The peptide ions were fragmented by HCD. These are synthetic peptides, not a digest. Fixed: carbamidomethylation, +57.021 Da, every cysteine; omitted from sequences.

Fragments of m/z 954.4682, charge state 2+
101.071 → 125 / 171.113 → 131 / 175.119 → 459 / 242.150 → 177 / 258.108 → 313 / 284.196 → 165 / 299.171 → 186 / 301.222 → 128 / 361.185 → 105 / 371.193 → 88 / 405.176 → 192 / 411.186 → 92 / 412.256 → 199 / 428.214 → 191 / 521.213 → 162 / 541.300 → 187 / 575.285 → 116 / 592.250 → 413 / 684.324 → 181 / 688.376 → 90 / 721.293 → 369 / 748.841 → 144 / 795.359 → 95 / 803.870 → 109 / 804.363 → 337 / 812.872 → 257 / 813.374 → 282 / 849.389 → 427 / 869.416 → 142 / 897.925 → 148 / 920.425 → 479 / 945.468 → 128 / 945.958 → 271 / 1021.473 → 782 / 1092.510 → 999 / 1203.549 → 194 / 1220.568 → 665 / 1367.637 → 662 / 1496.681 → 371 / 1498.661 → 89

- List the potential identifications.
  LGIQEFQATAKEACADR, probability 99%

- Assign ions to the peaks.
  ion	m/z
y10	1092.510
y9	1021.473
y11	1220.568
y12	1367.637
y8	920.425
y1	175.119
y7	849.389
y5	592.250
y13	1496.681
y6	721.293
y14-NH3++	804.363
int(QE)	258.108
y14++ isotope	813.374
parent-NH3++	945.958
y14++	812.872
b4	412.256
y11-NH3	1203.549
int(QEF)	405.176
int(GIQE)	428.214
b5	541.300
int(GIQ)	299.171
y12++	684.324
int(IQ)	242.150
b3	284.196
y4	521.213
y16++	897.925
y13++	748.841
y15++	869.416
b2	171.113
parent-H2O++	945.468
imm Q	101.071
y14-H2O++	803.870
y3	361.185
int(IQE)	371.193